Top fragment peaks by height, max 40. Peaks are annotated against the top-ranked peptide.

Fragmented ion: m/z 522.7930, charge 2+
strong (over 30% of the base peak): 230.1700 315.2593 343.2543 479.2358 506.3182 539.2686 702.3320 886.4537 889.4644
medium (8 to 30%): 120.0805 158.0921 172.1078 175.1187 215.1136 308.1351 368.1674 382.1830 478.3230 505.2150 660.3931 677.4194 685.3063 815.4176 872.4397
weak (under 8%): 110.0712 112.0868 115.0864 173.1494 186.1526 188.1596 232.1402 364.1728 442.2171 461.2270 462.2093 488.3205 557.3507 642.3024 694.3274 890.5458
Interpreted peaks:
110.07: immonium H
112.09: immonium R-NH3
158.09: y1-NH3
175.12: y1
215.11: y2-NH3
230.17: intact tag
232.14: y2
308.14: internal PGH(ox)
315.26: a1
343.25: b1
368.17: y3-NH3
442.22: y4
478.32: a2
506.32: b2
539.27: y5
660.39: b4
685.31: y6-NH3
702.33: y6
Best match: (tmt)-IYPGH(ox)GR
Confidence: 90%
Could also be: n/a
PTMs: a TMT 6/10/11-plex tag on the N-terminus and oxidation on H5
Cleavages seen: 6 of 6
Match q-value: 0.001
Order not shown by the fragments: none

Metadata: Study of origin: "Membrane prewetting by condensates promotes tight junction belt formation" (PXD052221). The sample was taken from Canis lupus familiaris. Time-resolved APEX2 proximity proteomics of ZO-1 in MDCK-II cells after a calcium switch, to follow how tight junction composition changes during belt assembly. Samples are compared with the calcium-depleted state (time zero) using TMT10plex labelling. Sample details: strain: MDCK-II. The peptides result from digestion with trypsin. Which instrument? Orbitrap Fusion Lumos.